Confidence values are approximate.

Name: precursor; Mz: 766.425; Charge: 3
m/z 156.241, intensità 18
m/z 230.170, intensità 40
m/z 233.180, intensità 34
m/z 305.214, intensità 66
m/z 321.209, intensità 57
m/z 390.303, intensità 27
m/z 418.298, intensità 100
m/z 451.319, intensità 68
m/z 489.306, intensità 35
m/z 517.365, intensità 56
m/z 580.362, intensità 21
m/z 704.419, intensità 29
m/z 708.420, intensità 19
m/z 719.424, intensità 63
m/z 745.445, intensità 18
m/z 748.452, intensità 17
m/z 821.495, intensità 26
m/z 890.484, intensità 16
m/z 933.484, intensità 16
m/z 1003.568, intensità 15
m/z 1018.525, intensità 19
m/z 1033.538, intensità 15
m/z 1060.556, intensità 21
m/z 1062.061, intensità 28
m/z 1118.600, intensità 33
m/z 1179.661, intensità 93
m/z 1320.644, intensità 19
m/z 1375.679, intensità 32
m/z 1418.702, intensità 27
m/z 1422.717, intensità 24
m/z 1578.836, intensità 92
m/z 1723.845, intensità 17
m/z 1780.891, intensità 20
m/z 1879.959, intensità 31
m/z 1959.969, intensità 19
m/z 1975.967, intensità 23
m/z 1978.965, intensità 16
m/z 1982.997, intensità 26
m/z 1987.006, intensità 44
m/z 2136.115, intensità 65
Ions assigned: {"305.214": "intact tag", "390.303": "a1", "418.298": "b1", "451.319": "y1", "489.306": "y5^2+", "517.365": "b2", "580.362": "y2", "708.420": "y3", "719.424": "b4", "821.495": "y4", "890.484": "b6", "1003.568": "b7", "1118.600": "b8", "1179.661": "y7", "1320.644": "b10", "1578.836": "y11", "1780.891": "y13", "1879.959": "y14"}
Shortlist: {"(+304.21)-LVSDGNIN(+0.98)SDRIQEK(+304.21)": "high, 99%"}
Molecular formula: C85[13C]14H167N23[15N]4O34 | Theoretical neutral mass: 2296.2520 Da | Protein: Spectrin beta chain, non-erythrocytic 1 (Sptbn1, Q62261) | Residues: 1235-1249 | Protein's organism: Mus musculus | Order not shown by the fragments: S3-D4, G5-N6, S9-D10

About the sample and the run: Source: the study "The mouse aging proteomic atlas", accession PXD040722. Sample: Mus musculus. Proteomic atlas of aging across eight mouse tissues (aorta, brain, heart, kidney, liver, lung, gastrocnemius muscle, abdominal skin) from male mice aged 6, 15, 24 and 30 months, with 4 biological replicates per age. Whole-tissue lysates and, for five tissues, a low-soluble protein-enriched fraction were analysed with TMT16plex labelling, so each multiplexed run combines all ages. Digestion enzyme: trypsin. The data come from Orbitrap Fusion Lumos.